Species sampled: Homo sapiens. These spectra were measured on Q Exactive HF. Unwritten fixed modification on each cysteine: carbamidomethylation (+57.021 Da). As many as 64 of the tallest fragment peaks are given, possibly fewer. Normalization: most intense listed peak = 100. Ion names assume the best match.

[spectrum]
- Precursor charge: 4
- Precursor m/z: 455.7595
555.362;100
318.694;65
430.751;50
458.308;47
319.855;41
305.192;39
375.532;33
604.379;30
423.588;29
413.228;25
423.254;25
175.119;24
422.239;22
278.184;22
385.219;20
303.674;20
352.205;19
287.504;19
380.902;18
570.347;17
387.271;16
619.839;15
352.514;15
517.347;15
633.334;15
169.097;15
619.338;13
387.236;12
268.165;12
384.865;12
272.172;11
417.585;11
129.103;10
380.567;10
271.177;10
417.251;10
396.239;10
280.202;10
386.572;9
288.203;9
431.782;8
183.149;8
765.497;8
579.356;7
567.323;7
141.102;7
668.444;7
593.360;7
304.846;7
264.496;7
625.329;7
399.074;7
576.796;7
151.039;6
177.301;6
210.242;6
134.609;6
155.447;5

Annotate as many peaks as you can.
175.12 y1
264.50 b6³⁺
268.17 int PAV
271.18 y2-NH3
278.18 y5²⁺
288.20 y2
352.51 b8³⁺
384.87 b9³⁺
387.24 b6-H2O²⁺
387.27 y3
396.24 b6²⁺
430.75 b7-H3PO4²⁺
431.78 y8²⁺
458.31 y4
555.36 y5
576.80 b9²⁺
633.33 b10²⁺
668.44 y6
765.50 y7

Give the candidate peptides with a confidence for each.
1) RPQRPRS[Phospho]PPLPAVIR | almost certain

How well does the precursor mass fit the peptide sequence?
Theoretical m/z 455.7596; mass error -0.3 ppm.

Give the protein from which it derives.
ATPase MORC2 (MORC2, Q9Y6X9), residues 609 to 623.

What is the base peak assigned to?
It is y5 at m/z 555.362: the last 5 residues (PAVIR), charge 1+.

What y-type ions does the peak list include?
y1, y2, y3, y4, y5, y6, y7 and y8.